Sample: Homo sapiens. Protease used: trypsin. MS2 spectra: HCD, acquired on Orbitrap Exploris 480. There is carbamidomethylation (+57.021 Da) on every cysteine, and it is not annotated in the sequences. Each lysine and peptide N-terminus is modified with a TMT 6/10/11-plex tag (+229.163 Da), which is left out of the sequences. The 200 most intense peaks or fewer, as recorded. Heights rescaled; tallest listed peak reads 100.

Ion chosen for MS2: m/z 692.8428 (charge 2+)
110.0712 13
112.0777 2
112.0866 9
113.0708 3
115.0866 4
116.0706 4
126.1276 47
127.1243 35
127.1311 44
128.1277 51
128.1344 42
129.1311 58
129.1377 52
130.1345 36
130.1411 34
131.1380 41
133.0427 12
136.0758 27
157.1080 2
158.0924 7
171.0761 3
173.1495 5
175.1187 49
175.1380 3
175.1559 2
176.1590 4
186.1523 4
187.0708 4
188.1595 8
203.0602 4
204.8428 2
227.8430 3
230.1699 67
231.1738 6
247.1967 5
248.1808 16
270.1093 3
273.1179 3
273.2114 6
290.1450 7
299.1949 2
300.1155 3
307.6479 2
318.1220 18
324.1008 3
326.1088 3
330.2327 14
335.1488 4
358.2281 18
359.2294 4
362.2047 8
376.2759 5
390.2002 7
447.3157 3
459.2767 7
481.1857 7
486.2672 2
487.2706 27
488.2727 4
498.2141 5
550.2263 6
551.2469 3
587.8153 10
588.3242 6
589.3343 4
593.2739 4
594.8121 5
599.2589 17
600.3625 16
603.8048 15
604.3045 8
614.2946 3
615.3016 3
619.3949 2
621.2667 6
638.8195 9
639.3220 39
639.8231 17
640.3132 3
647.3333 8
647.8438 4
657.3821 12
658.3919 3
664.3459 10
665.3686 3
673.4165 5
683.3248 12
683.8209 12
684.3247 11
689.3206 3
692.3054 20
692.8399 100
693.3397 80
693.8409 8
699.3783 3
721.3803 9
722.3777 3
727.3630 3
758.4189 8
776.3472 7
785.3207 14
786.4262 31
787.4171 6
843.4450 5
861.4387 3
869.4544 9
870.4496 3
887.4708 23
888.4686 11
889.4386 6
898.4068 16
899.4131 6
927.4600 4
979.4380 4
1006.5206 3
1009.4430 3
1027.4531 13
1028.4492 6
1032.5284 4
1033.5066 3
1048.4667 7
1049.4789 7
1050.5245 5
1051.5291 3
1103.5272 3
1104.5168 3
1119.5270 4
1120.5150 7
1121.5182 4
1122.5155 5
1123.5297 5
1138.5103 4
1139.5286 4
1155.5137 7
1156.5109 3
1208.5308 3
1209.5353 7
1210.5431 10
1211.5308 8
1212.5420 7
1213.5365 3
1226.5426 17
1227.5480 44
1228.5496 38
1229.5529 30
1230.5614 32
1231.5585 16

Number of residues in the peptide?
A total of 9 residues.

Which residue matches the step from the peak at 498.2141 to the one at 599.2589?
The residue mass of threonine (T) is 101.0477, which matches the gap of 101.0448.

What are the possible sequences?
1) QEIGETYCR, 0.99

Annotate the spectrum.
| m/z | ion |
|---|---|
| 175.1187 | y1 |
| 335.1488 | y2 |
| 498.2141 | y3 |
| 599.2589 | y4 |
| 785.3207 | y6 |
| 898.4068 | y7 |
| 1027.4531 | y8 |
| 358.2281 | b1 |
| 487.2706 | b2 |
| 600.3625 | b3 |
| 657.3821 | b4 |
| 786.4262 | b5 |
| 887.4708 | b6 |
| 1050.5245 | b7 |
| 1210.5431 | b8 |
| 157.1080 | y1-H2O |
| 158.0924 | y1-NH3 |
| 318.1220 | y2-NH3 |
| 481.1857 | y3-NH3 |
| 1009.4430 | y8-H2O |
| 869.4544 | b6-H2O |
| 1032.5284 | b7-H2O |
| 1033.5066 | b7-NH3 |
| 330.2327 | a1 |
| 459.2767 | a2 |
| 758.4189 | a5 |
| 683.8209 | precursor-H2O^2 |
| 692.8399 | precursor^2 |
| 112.0866 | Imm-R-NH3 |
| 133.0427 | Imm-C(cam) |
| 136.0758 | Imm-Y |
| 230.1699 | cleaved tag |
| 126.1276 | tag reporter |
| 127.1243 | tag reporter |
| 127.1311 | tag reporter |
| 128.1277 | tag reporter |
| 128.1344 | tag reporter |
| 129.1311 | tag reporter |
| 129.1377 | tag reporter |
| 130.1345 | tag reporter |
| 130.1411 | tag reporter |
| 131.1380 | tag reporter |
| 231.1738 | cleaved tag 13C |
| 359.2294 | b1 13C |
| 488.2727 | b2 13C |
| 684.3247 | precursor-H2O^2 13C |
| 693.3397 | precursor^2 13C |
| 693.8409 | precursor^2 13C2 |
| 888.4686 | b6 13C |
| 899.4131 | y7 13C |
| 1028.4492 | y8 13C |
| 1051.5291 | b7 13C |

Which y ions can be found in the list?
y1, y2, y3, y4, y6, y7 and y8.

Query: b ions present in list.
b1, b2, b3, b4, b5, b6, b7 and b8.